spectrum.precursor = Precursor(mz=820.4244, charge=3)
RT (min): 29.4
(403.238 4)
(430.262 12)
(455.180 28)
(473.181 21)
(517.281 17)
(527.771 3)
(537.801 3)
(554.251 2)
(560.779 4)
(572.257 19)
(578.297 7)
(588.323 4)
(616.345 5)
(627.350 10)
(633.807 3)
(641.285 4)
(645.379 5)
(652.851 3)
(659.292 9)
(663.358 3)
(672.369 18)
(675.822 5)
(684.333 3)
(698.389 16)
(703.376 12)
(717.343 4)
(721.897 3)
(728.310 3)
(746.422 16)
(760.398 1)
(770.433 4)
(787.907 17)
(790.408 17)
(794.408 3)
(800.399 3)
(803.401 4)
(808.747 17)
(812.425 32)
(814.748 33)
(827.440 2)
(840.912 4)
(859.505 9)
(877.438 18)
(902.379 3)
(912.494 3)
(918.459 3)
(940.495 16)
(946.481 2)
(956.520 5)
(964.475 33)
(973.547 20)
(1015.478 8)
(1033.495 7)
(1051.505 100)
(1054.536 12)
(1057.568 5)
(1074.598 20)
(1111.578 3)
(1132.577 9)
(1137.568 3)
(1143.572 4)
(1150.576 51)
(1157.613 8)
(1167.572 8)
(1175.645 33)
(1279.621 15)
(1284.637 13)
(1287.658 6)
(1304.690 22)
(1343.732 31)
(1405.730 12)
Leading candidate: IRDELANQNTETTNLTNKLDR
Conf.: 0.99
Theoretical neutral mass: 2458.2412 Da | Bonds covered: 13 of 20 | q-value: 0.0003 | Measured neutral mass: 2458.251 Da
Fragment annotation: 403.238 [y3], 430.262 [y7^2], 527.771 [b9^2], 537.801 [y9^2], 578.297 [b10^2], 588.323 [y10^2], 627.350 [b5], 633.807 [b11-H2O^2], 645.379 [y5], 652.851 [y11^2], 684.333 [b12-H2O^2], 698.389 [b6], 703.376 [y12^2], 746.422 [y6], 760.398 [y13^2], 794.408 [b7-H2O], 812.425 [b7], 814.748 [precursor-NH3^3], 859.505 [y7], 912.494 [a8], 940.495 [b8], 956.520 [y8-NH3], 973.547 [y8], 1054.536 [b9], 1057.568 [y9-NH3], 1074.598 [y9], 1137.568 [b10-H2O], 1175.645 [y10], 1284.637 [b11], 1287.658 [y11-NH3], 1304.690 [y11], 1405.730 [y12]

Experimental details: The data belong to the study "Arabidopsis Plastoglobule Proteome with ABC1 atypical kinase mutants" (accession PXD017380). The biological material was derived from Arabidopsis thaliana. The sample was digested using trypsin. Recorded on Q Exactive.